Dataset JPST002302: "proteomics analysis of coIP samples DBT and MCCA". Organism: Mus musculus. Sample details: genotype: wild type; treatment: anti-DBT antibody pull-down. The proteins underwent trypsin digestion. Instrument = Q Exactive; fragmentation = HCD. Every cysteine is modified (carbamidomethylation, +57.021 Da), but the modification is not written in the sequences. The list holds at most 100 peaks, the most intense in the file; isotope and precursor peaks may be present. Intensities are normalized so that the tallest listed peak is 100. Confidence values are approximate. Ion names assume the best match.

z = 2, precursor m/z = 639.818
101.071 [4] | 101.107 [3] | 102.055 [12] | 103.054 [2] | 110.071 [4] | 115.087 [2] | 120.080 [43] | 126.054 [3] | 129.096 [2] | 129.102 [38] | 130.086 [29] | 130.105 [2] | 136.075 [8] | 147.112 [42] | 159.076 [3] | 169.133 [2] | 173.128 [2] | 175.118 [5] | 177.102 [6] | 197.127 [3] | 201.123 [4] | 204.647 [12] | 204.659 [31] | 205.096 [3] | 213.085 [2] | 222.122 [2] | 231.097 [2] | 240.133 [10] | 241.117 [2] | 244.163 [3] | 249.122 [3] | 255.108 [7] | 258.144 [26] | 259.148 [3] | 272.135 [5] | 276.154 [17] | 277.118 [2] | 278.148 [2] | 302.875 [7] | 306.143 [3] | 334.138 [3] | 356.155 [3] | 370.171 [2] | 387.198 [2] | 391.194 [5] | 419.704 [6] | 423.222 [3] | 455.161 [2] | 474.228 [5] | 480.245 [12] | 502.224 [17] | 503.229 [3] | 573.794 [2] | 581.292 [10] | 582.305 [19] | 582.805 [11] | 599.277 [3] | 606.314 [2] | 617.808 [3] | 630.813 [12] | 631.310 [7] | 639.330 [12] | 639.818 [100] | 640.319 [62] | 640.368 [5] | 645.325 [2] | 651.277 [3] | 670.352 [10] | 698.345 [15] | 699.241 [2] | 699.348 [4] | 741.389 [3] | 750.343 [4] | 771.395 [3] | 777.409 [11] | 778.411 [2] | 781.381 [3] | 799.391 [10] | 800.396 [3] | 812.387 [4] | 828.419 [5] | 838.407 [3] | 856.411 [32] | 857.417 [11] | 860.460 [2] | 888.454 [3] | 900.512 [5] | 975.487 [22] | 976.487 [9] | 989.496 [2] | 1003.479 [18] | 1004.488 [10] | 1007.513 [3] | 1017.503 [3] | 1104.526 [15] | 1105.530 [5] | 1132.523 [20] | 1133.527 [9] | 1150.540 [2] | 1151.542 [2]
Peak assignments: 147.11 -> y1+, 276.15 -> y2+, 423.22 -> y3+, 480.25 -> y4+, 581.29 -> y5+, 777.41 -> y7+, 1007.51 -> y9+, 582.31 -> y10++, 272.14 -> b2+, 502.22 -> b4+, 599.28 -> b5+, 698.35 -> b6+, 799.39 -> b7+, 856.41 -> b8+, 1003.48 -> b9+, 1132.52 -> b10+, 129.10 -> y1-H2O+, 130.09 -> y1-NH3+, 258.14 -> y2-H2O+, 989.50 -> y9-H2O+, 573.79 -> y10-NH3++, 255.11 -> b2-NH3+, 356.16 -> b3-NH3+, 781.38 -> b7-H2O+, 391.19 -> b7-H2O++, 838.41 -> b8-H2O+, 419.70 -> b8-H2O++, 474.23 -> a4+, 670.35 -> a6+, 771.40 -> a7+, 828.42 -> a8+, 975.49 -> a9+, 1104.53 -> a10+, 630.81 -> prec-H2O++, 639.82 -> prec++, 159.08 -> internal TG, 169.13 -> internal PV-CO, 173.13 -> internal VT-CO, 177.10 -> internal GF-CO, 197.13 -> internal PV, 201.12 -> internal VT, 205.10 -> internal GF, 213.09 -> internal TE-H2O, 231.10 -> internal TE, 249.12 -> internal FQ[Deamidated]-CO, 277.12 -> internal FQ[Deamidated], 306.14 -> internal TGF, 334.14 -> internal GFQ[Deamidated], 387.20 -> internal RTE, 631.31 -> internal PVTGFQ[Deamidated], 101.11 -> K immonium, 102.06 -> E immonium, 120.08 -> F immonium, 130.11 -> y1-H2O+ isotope, 259.15 -> y2-H2O+ isotope, 503.23 -> b4+ isotope, 582.81 -> y10++ isotope, 640.32 -> prec++ isotope, 699.35 -> b6+ isotope, 778.41 -> y7+ isotope, 800.40 -> b7+ isotope, 857.42 -> b8+ isotope, 976.49 -> a9+ isotope, 1004.49 -> b9+ isotope, 1105.53 -> a10+ isotope, 1133.53 -> b10+ isotope
Assignment: DRTEPVTGFQ[Deamidated]K
Probability: 0.99
Alternatives: n/a
Formula: C55H87N15O20
Calculated mass: 1277.6252 Da
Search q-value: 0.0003
Source protein: Lipoamide acyltransferase component of branched-chain alpha-keto acid dehydrogenase complex, mitochondrial (Dbt, P53395)
Position in protein: 251-261
Stretches of unproven order: T3-E4